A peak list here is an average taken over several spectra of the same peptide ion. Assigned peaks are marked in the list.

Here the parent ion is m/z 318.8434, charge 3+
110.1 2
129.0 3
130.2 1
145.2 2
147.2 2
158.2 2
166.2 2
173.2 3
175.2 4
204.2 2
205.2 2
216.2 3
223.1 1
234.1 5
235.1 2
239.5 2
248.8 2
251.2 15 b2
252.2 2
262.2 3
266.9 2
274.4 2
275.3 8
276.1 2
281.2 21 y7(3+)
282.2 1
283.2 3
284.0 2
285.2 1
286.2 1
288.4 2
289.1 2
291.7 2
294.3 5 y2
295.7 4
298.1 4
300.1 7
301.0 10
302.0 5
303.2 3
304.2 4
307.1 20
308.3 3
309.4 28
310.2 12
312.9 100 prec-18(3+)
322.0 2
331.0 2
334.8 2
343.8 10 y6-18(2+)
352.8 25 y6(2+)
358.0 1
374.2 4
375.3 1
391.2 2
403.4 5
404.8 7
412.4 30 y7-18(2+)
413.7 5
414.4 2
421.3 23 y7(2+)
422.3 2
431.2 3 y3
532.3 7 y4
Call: IHTATHFK
Match confidence: near certain
PTMs: none
Formula: C44H67N13O11
Theoretical neutral mass: 953.5083 Da
Explained intensity: 54%
Cleavages seen: 5 of 7
Protein match: Suppressor protein of bem1/bed5 double mutants (vps4, Q09803)
Position in protein: 350-357
Order not fixed by the main ion series: T3-A4, F7-K8

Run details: Sample from Schizosaccharomyces pombe. How were the ions fragmented? By CID. MS2 resolution: low (0.5 m/z tolerance).